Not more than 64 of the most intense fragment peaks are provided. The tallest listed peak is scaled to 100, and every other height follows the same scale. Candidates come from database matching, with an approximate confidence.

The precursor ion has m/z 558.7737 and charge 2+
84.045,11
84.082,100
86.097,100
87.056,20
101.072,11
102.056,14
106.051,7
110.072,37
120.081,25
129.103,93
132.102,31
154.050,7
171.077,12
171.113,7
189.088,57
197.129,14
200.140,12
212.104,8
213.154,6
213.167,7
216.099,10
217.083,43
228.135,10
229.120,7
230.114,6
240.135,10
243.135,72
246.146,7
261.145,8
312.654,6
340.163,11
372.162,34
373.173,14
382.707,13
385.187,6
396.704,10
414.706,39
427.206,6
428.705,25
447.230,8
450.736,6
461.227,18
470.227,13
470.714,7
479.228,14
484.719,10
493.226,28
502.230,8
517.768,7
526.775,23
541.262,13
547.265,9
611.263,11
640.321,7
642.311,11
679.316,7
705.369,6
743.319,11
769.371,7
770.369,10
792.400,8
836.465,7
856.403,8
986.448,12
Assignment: SEM[+15.9949]KHNLEL (prob. 99%)
Precursor mass error: +4.2 ppm; Protein match: MYND-type zinc finger-containing chromatin reader ZMYND8 (ZMYND8, Q9ULU4); Residues: 979-987; Protein's organism: Homo sapiens; Neutral mass: 1115.533 Da
Peaks accounted for: 84.045 [E-H2O immonium], 84.082 [K-NH3 immonium], 86.097 [L/I immonium], 87.056 [N immonium], 102.056 [E immonium], 110.072 [H immonium], 132.102 [y1], 189.088 [a2], 200.140 [int(NL-CO)], 217.083 [b2], 228.135 [int(NL)], 243.135 [y2-H2O], 261.145 [y2], 372.162 [b6++], 428.705 [b7++], 450.736 [y7++], 493.226 [b8++], 526.775 [parent-CH4SO++], 611.263 [b5-H2O], 679.316 [b6-CH4SO], 743.319 [b6], 792.400 [b7-CH4SO], 836.465 [y7-CH4SO], 856.403 [b7]
Apparently also in the isolation window: KEDPATQTNL [z=2] - 246.146 [y2], 373.173 [b3], 470.227 [b4], 541.262 [b5], 642.311 [b6], 770.369 [b7]

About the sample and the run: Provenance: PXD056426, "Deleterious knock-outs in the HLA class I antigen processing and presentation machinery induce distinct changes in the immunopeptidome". The analysed material came from Homo sapiens. The peptides were measured without protease digestion. Spectra were recorded on Q Exactive HF using HCD fragmentation.